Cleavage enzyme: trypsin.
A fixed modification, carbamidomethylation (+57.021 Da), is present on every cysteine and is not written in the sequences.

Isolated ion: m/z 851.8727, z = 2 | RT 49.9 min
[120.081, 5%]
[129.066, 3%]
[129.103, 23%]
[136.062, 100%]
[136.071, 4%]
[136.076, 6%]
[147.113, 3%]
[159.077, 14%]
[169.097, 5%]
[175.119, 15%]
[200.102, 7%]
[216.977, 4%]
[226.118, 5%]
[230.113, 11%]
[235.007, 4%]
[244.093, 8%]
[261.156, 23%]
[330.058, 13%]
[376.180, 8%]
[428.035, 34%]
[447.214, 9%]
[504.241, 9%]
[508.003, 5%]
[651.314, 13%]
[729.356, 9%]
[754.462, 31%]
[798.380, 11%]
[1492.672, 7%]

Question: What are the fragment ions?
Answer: y1 147.113, y2 261.156, y3 376.180, y4 447.214, y5 504.241, y6 651.314, y7 798.380, b2 159.077, b3 230.113, y1-H2O 129.103, int GAD 244.093, Imm-F 120.081

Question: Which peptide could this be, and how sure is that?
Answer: TGAQDGDM[Oxidation]IFFGADNK
Assignment confidence: 0.99

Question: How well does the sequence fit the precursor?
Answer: The theoretical value, m/z 851.8725, yields a relative error of +0.2 ppm.